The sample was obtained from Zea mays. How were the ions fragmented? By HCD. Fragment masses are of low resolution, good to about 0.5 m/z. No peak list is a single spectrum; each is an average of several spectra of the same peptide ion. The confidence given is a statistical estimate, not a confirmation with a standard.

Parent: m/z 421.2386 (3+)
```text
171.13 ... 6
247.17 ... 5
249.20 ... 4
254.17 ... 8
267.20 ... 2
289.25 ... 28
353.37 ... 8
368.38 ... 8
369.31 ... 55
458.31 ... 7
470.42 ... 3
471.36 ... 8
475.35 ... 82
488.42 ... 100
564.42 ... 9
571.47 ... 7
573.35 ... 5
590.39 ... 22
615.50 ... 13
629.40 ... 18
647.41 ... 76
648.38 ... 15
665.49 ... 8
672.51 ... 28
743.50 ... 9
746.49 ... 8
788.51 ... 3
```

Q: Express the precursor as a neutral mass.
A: 1260.694 Da = 3 × (m/z − 1.00728).

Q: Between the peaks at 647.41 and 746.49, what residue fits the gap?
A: The distance between the peaks is 99.08, which fits the residue mass of valine (V), 99.07.

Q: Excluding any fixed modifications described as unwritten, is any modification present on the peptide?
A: No.

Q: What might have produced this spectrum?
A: RLVFVGDSVNR
Match probability: 99%
Competing matches: -

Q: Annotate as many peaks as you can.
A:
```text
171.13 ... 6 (?)
247.17 ... 5 (?)
249.20 ... 4 (?)
254.17 ... 8 (?)
267.20 ... 2 (?)
289.25 ... 28 (y2+)
353.37 ... 8 (?)
368.38 ... 8 (?)
369.31 ... 55 (b3+)
458.31 ... 7 (y4-NH3+)
470.42 ... 3 (?)
471.36 ... 8 (?)
475.35 ... 82 (y4+)
488.42 ... 100 (?)
564.42 ... 9 (?)
571.47 ... 7 (?)
573.35 ... 5 (y5-NH3+)
590.39 ... 22 (y5+)
615.50 ... 13 (b5+)
629.40 ... 18 (y6-H2O+)
647.41 ... 76 (y6+)
648.38 ... 15 (y6+ M+1)
665.49 ... 8 (?)
672.51 ... 28 (b6+)
743.50 ... 9 (?)
746.49 ... 8 (y7+)
788.51 ... 3 (?)
```

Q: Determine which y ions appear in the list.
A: y2, y4, y5, y6 and y7.

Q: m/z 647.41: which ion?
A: The ion observed at m/z 647.41 is y6+. It represents the last 6 residues (GDSVNR), charge 1+.